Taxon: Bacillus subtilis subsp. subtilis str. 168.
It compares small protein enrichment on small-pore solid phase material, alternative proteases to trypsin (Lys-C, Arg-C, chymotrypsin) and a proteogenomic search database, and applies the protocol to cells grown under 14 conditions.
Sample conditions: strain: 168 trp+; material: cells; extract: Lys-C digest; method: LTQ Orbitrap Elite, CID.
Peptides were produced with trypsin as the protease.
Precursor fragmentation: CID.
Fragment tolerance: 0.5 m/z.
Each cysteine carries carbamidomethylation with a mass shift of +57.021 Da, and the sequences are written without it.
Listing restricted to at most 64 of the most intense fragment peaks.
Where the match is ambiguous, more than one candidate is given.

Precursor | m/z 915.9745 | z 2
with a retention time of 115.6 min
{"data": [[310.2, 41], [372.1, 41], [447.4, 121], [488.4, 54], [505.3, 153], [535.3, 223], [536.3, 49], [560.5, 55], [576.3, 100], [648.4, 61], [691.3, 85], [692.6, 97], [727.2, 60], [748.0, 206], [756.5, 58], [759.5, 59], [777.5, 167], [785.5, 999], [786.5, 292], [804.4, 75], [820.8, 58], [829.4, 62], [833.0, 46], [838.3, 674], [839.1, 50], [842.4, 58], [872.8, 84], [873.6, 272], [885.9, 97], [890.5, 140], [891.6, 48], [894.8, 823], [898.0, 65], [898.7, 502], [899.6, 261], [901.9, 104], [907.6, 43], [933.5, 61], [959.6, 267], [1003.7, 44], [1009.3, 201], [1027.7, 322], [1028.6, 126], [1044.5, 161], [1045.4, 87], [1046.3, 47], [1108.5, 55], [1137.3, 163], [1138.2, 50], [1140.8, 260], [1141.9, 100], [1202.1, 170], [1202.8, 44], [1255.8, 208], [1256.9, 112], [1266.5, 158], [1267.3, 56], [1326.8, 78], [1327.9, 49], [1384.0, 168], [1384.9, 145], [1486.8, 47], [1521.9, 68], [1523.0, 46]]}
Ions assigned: 310.2 y2 | 447.4 y3 | 560.5 y4 | 785.5 y6 | 898.7 y7 | 1027.7 y8 | 1140.8 y9 | 1255.8 y10 | 1326.8 y11 | 1384.0 y12 | 692.6 y12^2+ | 756.5 y13^2+ | 838.3 y14^2+ | 505.3 b4 | 576.3 b5 | 691.3 b6 | 804.4 b7 | 933.5 b8 | 1384.9 b12 | 1521.9 b13 | 488.4 b4-NH3 | 899.6 y7 iso1 | 1141.9 y9 iso1 | 1256.9 y10 iso1 | 1327.9 y11 iso1 | 1523.0 b13 iso1
Proposed sequence: (carb)-IYQGADLELPQIHYK
Assignment confidence: 0.85
Modifications: carbamylation on the N-terminus
Elemental formula: C84H127N21O25
Monoisotopic mass: 1829.9312 Da
Precursor mass error: +1.8 ppm
Explained intensity: 51%
Protein's organism: Bacillus subtilis
Residues the ladder does not order: P10-Q11, Y14-K15